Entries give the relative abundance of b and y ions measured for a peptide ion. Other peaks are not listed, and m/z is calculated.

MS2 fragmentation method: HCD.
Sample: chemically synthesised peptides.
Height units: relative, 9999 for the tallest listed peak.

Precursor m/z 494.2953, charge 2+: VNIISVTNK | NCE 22
147.113 ... 129 "y1"
214.119 ... 9999 "b2"
261.156 ... 305 "y2"
327.203 ... 4719 "b3"
331.198 ... 64 "y6++"
362.203 ... 837 "y3"
387.740 ... 643 "y7++"
440.287 ... 1015 "b4"
444.761 ... 463 "y8++"
461.272 ... 727 "y4"
527.319 ... 166 "b5"
548.304 ... 8251 "y5"
626.387 ... 90 "b6"
661.388 ... 9169 "y6"
727.435 ... 45 "b7"
774.472 ... 6777 "y7"
841.478 ... 16 "b8"
888.515 ... 1771 "y8"

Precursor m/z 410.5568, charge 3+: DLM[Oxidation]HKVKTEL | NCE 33
132.102 ... 9999 "y1"
229.118 ... 3174 "b2"
257.110 ... 621 "b4++"
261.145 ... 254 "y2"
295.181 ... 417 "y5++"
321.157 ... 75 "b5++"
370.692 ... 119 "b6++"
376.154 ... 803 "b3"
427.758 ... 4599 "y7++"
434.739 ... 880 "b7++"
490.287 ... 2131 "y4"
501.276 ... 7226 "y8++"
549.784 ... 1202 "b9++"
557.818 ... 1035 "y9++"
589.356 ... 1468 "y5"
641.308 ... 341 "b5"
717.451 ... 1787 "y6"
740.376 ... 351 "b6"
854.509 ... 572 "y7"
868.471 ... 153 "b7"

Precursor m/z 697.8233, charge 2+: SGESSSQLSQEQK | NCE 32
145.061 ... 4829 "b2"
147.113 ... 1933 "y1"
274.103 ... 6445 "b3"
275.171 ... 2252 "y2"
361.135 ... 2064 "b4"
404.214 ... 2120 "y3"
430.727 ... 120 "y7++"
448.167 ... 644 "b5"
474.243 ... 157 "y8++"
517.759 ... 66 "y9++"
532.273 ... 2043 "y4"
535.199 ... 247 "b6"
561.275 ... 127 "y10++"
619.305 ... 9999 "y5"
625.797 ... 73 "y11++"
663.258 ... 646 "b7"
732.389 ... 5727 "y6"
776.342 ... 704 "b8"
860.447 ... 2020 "y7"
863.374 ... 173 "b9"
947.479 ... 5009 "y8"
991.433 ... 76 "b10"
1034.511 ... 4072 "y9"
1120.475 ... 138 "b11"
1121.543 ... 4108 "y10"
1248.534 ... 40 "b12"
1250.586 ... 229 "y11"
1307.607 ... 69 "y12"

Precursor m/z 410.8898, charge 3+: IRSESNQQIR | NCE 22
175.119 ... 2903 "y1"
179.116 ... 122 "b3++"
208.634 ... 207 "y3++"
243.637 ... 724 "b4++"
270.192 ... 1357 "b2"
272.664 ... 1095 "y4++"
287.153 ... 857 "b5++"
288.203 ... 8285 "y2"
329.685 ... 390 "y5++"
344.175 ... 2844 "b6++"
357.224 ... 135 "b3"
408.204 ... 3017 "b7++"
416.262 ... 9999 "y3"
472.233 ... 533 "b8++"
486.267 ... 2800 "b4"
544.320 ... 4033 "y4"
559.289 ... 417 "y9++"
573.299 ... 3435 "b5"
658.363 ... 411 "y5"
687.342 ... 3740 "b6"
745.395 ... 146 "y6"
815.401 ... 702 "b7"
943.459 ... 177 "b8"

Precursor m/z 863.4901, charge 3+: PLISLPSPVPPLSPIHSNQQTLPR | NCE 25
175.119 ... 116 "y1"
211.144 ... 1827 "b2"
272.172 ... 241 "y2"
324.228 ... 1389 "b3"
411.260 ... 1755 "b4"
524.344 ... 2514 "b5"
540.781 ... 200 "y9++"
645.849 ... 329 "y11++"
842.960 ... 3811 "y15++"
856.464 ... 129 "y7"
904.550 ... 286 "b9"
941.021 ... 1009 "y17++"
943.496 ... 233 "y8"
984.537 ... 429 "y18++"
1033.063 ... 9999 "y19++"
1080.554 ... 289 "y9"
1089.605 ... 580 "y20++"
1133.121 ... 945 "y21++"
1189.663 ... 331 "y22++"
1290.691 ... 271 "y11"
1684.913 ... 278 "y15"

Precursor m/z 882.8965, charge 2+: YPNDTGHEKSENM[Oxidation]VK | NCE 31
147.113 ... 690 "y1"
246.181 ... 1621 "y2"
261.123 ... 2766 "b2"
393.217 ... 777 "y3"
490.193 ... 3750 "b4"
507.260 ... 1775 "y4"
591.241 ... 845 "b5"
636.302 ... 1147 "y5"
638.304 ... 3381 "y11++"
686.792 ... 900 "b12++"
695.817 ... 1008 "y12++"
723.334 ... 2580 "y6"
752.838 ... 2793 "y13++"
760.310 ... 2851 "b13++"
785.321 ... 2325 "b7"
801.365 ... 9999 "y14++"
809.844 ... 4338 "b14++"
914.364 ... 2763 "b8"
980.472 ... 2397 "y8"
1042.459 ... 2173 "b9"
1117.531 ... 1094 "y9"
1174.552 ... 1611 "y10"
1258.533 ... 1556 "b11"
1275.600 ... 1662 "y11"
1372.576 ... 745 "b12"
1390.627 ... 1059 "y12"
1504.670 ... 1197 "y13"

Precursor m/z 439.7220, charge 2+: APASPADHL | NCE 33
132.102 ... 544 "y1"
169.097 ... 8529 "b2"
240.134 ... 1434 "b3"
269.161 ... 5234 "y2"
276.642 ... 1162 "y5++"
320.158 ... 278 "y6++"
327.166 ... 951 "b4"
374.175 ... 87 "b8++"
384.188 ... 2376 "y3"
404.203 ... 5659 "y8++"
455.225 ... 1163 "y4"
552.278 ... 9999 "y5"
610.283 ... 337 "b7"
639.310 ... 7070 "y6"
710.347 ... 7011 "y7"
747.342 ... 67 "b8"
807.400 ... 772 "y8"

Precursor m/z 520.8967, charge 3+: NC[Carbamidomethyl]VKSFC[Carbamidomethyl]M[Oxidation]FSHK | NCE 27
147.113 ... 2057 "y1"
275.081 ... 3513 "b2"
284.172 ... 430 "y2"
333.157 ... 277 "y5++"
371.204 ... 913 "y3"
374.149 ... 886 "b3"
413.173 ... 792 "y6++"
486.707 ... 619 "y7++"
502.244 ... 556 "b4"
518.272 ... 1932 "y4"
530.223 ... 2472 "y8++"
589.276 ... 294 "b5"
594.270 ... 4270 "y9++"
643.805 ... 9999 "y10++"
665.308 ... 1191 "y5"
723.820 ... 4968 "y11++"
736.345 ... 334 "b6"
825.338 ... 715 "y6"
896.375 ... 289 "b7"
972.407 ... 238 "y7"
1059.439 ... 889 "y8"

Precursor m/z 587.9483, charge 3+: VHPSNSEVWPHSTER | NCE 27
175.119 ... 269 "y1"
237.135 ... 5751 "b2"
315.154 ... 264 "y5++"
363.680 ... 767 "y6++"
456.720 ... 96 "y7++"
492.241 ... 528 "y4"
506.254 ... 133 "y8++"
614.291 ... 883 "y10++"
629.300 ... 374 "y5"
671.313 ... 104 "y11++"
714.829 ... 324 "y12++"
726.353 ... 3730 "y6"
751.337 ... 402 "b7"
763.355 ... 9999 "y13++"
850.405 ... 676 "b8"
912.432 ... 1367 "y7"
1011.501 ... 599 "y8"
1036.485 ... 143 "b9"
1140.543 ... 236 "y9"
1227.575 ... 132 "y10"

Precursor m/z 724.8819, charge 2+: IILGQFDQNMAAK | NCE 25
147.113 ... 1032 "y1"
218.150 ... 1243 "y2"
227.175 ... 9999 "b2"
289.187 ... 1302 "y3"
340.259 ... 1822 "b3"
397.281 ... 610 "b4"
420.228 ... 502 "y4"
462.716 ... 109 "y8++"
525.340 ... 629 "b5"
526.745 ... 1112 "y9++"
534.270 ... 734 "y5"
555.256 ... 718 "y10++"
611.798 ... 9667 "y11++"
662.329 ... 1139 "y6"
668.340 ... 1471 "y12++"
672.408 ... 365 "b6"
777.356 ... 2898 "y7"
787.435 ... 221 "b7"
915.493 ... 127 "b8"
924.424 ... 6010 "y8"
1029.536 ... 172 "b9"
1052.483 ... 2020 "y9"
1109.504 ... 9809 "y10"
1160.577 ... 338 "b10"
1222.589 ... 9145 "y11"
1231.614 ... 238 "b11"
1302.651 ... 280 "b12"
1335.673 ... 277 "y12"

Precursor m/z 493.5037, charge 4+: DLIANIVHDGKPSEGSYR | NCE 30
175.119 ... 729 "y1"
229.118 ... 5507 "b2"
342.202 ... 430 "b3"
398.185 ... 4936 "y7++"
411.527 ... 1650 "y11+++"
444.549 ... 760 "y12+++"
482.236 ... 1898 "y4"
490.743 ... 580 "y9++"
520.258 ... 2234 "y14+++"
543.938 ... 9999 "y15+++"
548.257 ... 1590 "y10++"
581.632 ... 5844 "y16+++"
611.278 ... 1074 "y5"
616.786 ... 7280 "y11++"
666.321 ... 5244 "y12++"
698.310 ... 1200 "y6"
722.863 ... 1782 "y13++"
779.884 ... 3112 "y14++"
795.363 ... 4560 "y7"
815.403 ... 2900 "y15++"
980.480 ... 942 "y9"
1095.506 ... 610 "y10"

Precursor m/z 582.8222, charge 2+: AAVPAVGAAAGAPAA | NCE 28
143.081 ... 823 "b2"
161.092 ... 937 "y2"
242.150 ... 1426 "b3"
258.145 ... 9999 "y3"
329.182 ... 592 "y4"
339.203 ... 264 "b4"
410.240 ... 1078 "b5"
457.241 ... 401 "y6"
509.308 ... 801 "b6"
528.278 ... 538 "y7"
566.330 ... 248 "b7"
637.367 ... 716 "b8"
656.336 ... 358 "y9"
708.404 ... 554 "b9"
836.462 ... 842 "b11"
907.500 ... 1744 "b12"
923.495 ... 1291 "y12"

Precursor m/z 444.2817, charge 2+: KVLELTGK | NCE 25
147.113 ... 670 "y1"
204.134 ... 1272 "y2"
228.171 ... 1083 "b2"
305.182 ... 1255 "y3"
330.700 ... 46 "y6++"
341.255 ... 355 "b3"
380.234 ... 91 "y7++"
418.266 ... 1467 "y4"
470.297 ... 301 "b4"
547.309 ... 1642 "y5"
583.381 ... 284 "b5"
660.393 ... 9999 "y6"
684.429 ... 362 "b6"
741.451 ... 532 "b7"
759.461 ... 6991 "y7"